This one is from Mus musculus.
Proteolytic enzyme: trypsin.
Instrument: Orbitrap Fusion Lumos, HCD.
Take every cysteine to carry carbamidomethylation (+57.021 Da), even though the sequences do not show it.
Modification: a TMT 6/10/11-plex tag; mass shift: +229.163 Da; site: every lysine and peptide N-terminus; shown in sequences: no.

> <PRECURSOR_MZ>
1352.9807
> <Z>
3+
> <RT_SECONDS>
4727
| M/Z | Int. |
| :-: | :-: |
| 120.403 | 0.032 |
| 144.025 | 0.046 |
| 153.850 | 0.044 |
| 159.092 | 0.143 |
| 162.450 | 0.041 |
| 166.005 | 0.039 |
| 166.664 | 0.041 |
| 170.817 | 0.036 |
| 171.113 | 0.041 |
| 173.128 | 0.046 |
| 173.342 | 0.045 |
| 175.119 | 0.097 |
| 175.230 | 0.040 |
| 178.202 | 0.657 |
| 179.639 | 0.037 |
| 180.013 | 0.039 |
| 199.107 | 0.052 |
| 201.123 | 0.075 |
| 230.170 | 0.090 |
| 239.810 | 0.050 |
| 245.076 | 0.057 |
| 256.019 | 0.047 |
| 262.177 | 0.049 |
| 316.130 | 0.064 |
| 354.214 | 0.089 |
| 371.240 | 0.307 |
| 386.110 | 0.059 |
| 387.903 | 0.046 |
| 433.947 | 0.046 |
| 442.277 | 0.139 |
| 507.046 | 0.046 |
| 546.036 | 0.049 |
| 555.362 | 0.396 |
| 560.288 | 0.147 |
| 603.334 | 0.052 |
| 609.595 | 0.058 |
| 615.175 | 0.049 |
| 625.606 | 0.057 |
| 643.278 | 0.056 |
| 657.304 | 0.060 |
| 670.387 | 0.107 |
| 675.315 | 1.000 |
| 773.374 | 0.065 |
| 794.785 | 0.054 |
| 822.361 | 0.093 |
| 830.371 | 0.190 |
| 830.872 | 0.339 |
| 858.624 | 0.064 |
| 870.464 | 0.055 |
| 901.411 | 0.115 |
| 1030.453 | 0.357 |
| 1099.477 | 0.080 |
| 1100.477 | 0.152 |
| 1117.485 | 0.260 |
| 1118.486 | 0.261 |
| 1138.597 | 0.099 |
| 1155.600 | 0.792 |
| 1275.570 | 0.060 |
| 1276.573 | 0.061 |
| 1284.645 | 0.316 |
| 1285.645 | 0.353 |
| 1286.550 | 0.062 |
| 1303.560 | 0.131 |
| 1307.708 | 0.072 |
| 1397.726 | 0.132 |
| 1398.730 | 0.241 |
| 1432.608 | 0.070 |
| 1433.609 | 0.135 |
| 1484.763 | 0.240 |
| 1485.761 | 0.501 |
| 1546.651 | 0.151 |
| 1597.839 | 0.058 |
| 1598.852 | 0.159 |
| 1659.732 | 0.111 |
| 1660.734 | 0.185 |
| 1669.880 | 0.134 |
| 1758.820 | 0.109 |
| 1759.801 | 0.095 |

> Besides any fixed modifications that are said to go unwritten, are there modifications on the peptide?
No, there is none to report.

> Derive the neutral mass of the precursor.
Mass (neutral) 4055.920 Da, computed as (m/z − 1.00728) × 3.

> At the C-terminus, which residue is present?
R = arginine.

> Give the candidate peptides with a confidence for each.
GGSEDPEESWENLVSDEDLAALSLEPTSAEDLAPVR [0.99]

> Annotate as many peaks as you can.
imm(W) = 159.092; int PT-CO = 171.113; int LS-CO = 173.128; y1+ = 175.119; int PT = 199.107; int LS = 201.123; cleaved tag = 230.170; int ED = 245.076; int WE = 316.130; y3-NH3+ = 354.214; y3+ = 371.240; y4+ = 442.277; y5+ = 555.362; b4+ = 560.288; b5-H2O+ = 657.304; y6+ = 670.387; b5+ = 675.315; y8+ = 870.464; b7+ = 901.411; b8+ = 1030.453; b9-H2O+ = 1099.477; b9+ = 1117.485; b9+ M+1 = 1118.486; y11+ = 1155.600; a10+ = 1275.570; a10+ M+1 = 1276.573; y12+ = 1284.645; y12+ M+1 = 1285.645; b10+ = 1303.560; y13+ = 1397.726; b11+ = 1432.608; y14+ = 1484.763; b12+ = 1546.651; y15+ = 1597.839; b13+ = 1659.732; b13+ M+1 = 1660.734

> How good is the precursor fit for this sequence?
Calc. m/z 1352.9797, error +0.7 ppm.

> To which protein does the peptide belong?
ATP-dependent RNA helicase DHX29 (Dhx29, Q6PGC1), residues 514 to 549.

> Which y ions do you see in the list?
y1, y3, y4, y5, y6, y8, y11, y12, y13, y14 and y15.

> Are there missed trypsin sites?
Missed sites: 0.